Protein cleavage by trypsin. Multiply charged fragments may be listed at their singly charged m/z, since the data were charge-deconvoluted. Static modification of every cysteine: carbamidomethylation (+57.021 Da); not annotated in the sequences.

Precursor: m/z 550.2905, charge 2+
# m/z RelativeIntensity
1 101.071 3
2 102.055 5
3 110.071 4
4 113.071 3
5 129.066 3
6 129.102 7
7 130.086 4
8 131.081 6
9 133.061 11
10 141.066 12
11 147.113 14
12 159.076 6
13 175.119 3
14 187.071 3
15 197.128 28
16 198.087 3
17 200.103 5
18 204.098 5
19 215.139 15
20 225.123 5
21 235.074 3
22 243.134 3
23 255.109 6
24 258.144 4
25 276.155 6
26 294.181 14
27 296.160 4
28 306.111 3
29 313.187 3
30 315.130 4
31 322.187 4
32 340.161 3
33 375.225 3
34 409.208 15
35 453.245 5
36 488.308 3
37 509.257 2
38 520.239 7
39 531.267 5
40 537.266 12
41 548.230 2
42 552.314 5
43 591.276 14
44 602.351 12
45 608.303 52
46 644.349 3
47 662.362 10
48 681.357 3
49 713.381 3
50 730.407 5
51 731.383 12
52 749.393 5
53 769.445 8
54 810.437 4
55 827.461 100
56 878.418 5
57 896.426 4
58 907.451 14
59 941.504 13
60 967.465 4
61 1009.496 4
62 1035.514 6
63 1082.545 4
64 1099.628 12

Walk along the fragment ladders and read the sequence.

The precursor is at m/z 550.2905, its charge is 2+, and its neutral mass is 1098.566 Da.

Series: y; read from: C-terminus; start: water plus a proton (19.018):
y1 147.113: +128.095 = K
y2 276.155: +129.042 = E
y3 375.225: +99.070 = V
y4 488.308: +113.083 = L/I
y5 602.351: +114.043 = N
y6 730.407: +128.056 = Q
y7 827.461: +97.054 = P
y8 941.504: +114.043 = N
Delta (MH+ - last y): 158.07 = a gap consistent with A + S, or G + T

Partial sequence: [158.07 Da]NPQNLVEK. Read L as L or I.

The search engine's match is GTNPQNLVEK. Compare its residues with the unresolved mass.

- GT: calculated 158.069, observed 158.07
The whole peptide comes to 1098.567 Da, against 1098.566 measured.

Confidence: confident, 99%
Fragment assignments: Q immonium (101.071), E immonium (102.055), y1-H2O (129.102), y1-NH3 (130.086), a2 (131.081), b2-H2O (141.066), y1 (147.113), b2 (159.076), b3-H2O (255.109), y2-H2O (258.144), y2 (276.155), int. NPQ (340.161), y3 (375.225), int. PQNL (453.245), y4 (488.308), int. PQNLV (552.314), y5 (602.351), int. PQNLVE (681.357), y6-NH3 (713.381), y6 (730.407), y7-NH3 (810.437), y7 (827.461), y8 (941.504)